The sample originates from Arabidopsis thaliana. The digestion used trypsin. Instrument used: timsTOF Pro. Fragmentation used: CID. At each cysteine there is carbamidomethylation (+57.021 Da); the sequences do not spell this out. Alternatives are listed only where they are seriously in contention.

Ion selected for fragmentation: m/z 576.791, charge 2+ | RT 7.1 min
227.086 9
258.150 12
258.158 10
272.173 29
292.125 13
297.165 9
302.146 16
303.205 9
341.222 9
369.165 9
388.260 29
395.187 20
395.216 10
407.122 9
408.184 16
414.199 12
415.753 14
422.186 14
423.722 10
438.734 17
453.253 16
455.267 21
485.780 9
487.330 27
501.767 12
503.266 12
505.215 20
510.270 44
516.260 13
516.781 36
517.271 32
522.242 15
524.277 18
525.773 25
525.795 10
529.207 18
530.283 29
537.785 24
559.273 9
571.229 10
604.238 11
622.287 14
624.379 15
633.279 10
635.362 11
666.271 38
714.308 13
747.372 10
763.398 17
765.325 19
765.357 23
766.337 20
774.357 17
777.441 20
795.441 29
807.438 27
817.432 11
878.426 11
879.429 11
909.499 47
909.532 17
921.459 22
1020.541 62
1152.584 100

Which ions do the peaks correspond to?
{"388.260": "y3 +IQK", "487.330": "y4 +V", "624.379": "y5 +H", "795.441": "y7 +GN", "909.499": "y8 +N", "529.207": "b5", "666.271": "b6 +H", "765.325": "b7 +V", "878.426": "b8 +I", "258.150": "y2-NH3", "1020.541": "y9-NH3", "1152.584": "parent", "341.222": "internal VIQ", "879.429": "b8 M+1"}

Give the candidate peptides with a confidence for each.
1. DQNGNHVIQK: 99%

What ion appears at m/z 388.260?
For m/z 388.260, the assignment is y3: the last 3 residues (IQK), charge 1+.

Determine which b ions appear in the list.
b5, b6, b7 and b8.

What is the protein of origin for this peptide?
Pumilio homolog 4 (APUM4, Q9SS47), residues 783 to 792; number of other genes with the same peptide: 10.